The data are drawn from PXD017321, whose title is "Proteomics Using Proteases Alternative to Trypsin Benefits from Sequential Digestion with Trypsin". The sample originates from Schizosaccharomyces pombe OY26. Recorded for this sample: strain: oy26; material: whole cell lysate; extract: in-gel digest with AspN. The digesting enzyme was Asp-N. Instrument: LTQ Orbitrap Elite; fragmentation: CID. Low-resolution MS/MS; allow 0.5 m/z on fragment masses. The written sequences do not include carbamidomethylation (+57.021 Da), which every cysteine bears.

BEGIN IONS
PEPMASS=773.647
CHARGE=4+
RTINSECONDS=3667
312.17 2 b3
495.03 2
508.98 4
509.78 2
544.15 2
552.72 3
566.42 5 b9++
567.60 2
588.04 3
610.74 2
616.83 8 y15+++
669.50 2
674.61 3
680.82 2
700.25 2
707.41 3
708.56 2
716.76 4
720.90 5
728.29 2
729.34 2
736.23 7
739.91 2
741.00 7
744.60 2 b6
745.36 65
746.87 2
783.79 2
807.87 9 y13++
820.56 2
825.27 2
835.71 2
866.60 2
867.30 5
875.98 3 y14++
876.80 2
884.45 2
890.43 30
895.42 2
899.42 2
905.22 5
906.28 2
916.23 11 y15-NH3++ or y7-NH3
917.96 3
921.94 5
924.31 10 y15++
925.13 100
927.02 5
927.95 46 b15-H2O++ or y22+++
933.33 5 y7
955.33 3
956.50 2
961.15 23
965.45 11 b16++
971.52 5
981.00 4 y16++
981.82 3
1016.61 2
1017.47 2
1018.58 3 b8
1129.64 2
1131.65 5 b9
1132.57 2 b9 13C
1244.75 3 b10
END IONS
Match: DPVIYRCNLLPHHRTGTKYRAYPTY (prob. 0.99)
Molecular formula: C140H211N41O37S | Calculated monoisotopic mass: 3090.5610 Da | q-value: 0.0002 | Protein's organism: Schizosaccharomyces pombe | Precursor neutral mass: 3090.559 Da | Order not shown by the fragments: D1-V3, I4-R6, C7-N8, H13-G16, T17-K18, Y19-Y25